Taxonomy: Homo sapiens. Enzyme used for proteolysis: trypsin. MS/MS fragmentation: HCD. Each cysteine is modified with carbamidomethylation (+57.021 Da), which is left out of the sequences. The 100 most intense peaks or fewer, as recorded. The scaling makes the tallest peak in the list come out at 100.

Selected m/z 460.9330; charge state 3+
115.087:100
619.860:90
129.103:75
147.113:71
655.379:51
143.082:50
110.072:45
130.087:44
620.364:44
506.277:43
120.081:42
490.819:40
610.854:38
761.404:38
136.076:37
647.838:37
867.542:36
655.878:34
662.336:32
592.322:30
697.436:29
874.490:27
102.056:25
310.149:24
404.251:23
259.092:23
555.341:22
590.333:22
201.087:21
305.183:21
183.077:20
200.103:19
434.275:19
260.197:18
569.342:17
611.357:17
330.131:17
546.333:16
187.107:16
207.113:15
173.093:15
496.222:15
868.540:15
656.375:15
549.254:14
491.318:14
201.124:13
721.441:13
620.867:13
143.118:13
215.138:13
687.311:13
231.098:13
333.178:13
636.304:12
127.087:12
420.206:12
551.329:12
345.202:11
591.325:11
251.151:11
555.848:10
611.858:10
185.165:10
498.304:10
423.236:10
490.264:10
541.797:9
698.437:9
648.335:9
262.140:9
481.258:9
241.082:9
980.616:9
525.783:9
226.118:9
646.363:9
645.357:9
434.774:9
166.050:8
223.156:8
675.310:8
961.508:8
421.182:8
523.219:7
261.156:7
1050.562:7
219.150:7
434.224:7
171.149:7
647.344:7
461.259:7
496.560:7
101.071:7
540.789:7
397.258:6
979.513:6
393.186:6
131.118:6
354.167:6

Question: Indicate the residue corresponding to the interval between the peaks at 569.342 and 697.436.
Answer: A difference of 128.094 is observed; it matches lysine (K), residue mass 128.095.

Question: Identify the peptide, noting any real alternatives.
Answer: AAEEIGIKATHIK
Reliability: 0.99

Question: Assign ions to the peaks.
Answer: [(102.056, "Imm-E"), (110.072, "Imm-H"), (115.087, "a2"), (129.103, "y1-H2O"), (130.087, "y1-NH3"), (143.082, "b2"), (147.113, "y1"), (173.093, "int AT"), (183.077, "int AE-H2O"), (201.087, "int AE"), (223.156, "int HI-CO"), (231.098, "int EE-CO"), (241.082, "int EE-H2O"), (251.151, "int HI"), (259.092, "int EE"), (260.197, "y2"), (310.149, "int ATH"), (330.131, "int AEE"), (397.258, "y3"), (423.236, "int ATHI"), (434.275, "y8²⁺"), (434.774, "y8²⁺ iso1"), (490.819, "y9²⁺"), (491.318, "y9²⁺ iso1"), (498.304, "y4"), (546.333, "y10-H2O²⁺"), (551.329, "y5-H2O"), (555.341, "y10²⁺"), (555.848, "y10²⁺ iso1"), (569.342, "y5"), (610.854, "y11-H2O²⁺"), (611.357, "y11-H2O²⁺ iso1"), (611.858, "y11-H2O²⁺ iso2"), (619.860, "y11²⁺"), (620.364, "y11²⁺ iso1"), (620.867, "y11²⁺ iso2"), (655.379, "y12²⁺"), (655.878, "y12²⁺ iso1"), (656.375, "y12²⁺ iso2"), (697.436, "y6"), (698.437, "y6 iso1"), (867.542, "y8"), (868.540, "y8 iso1")]
Probably mixed in: AQTAHIVLEDGTK (3+, m/z 461.58): b2 200.103, y3 305.183, y4 420.206, y5 549.254, y6 662.336, y7 761.404, y8 874.490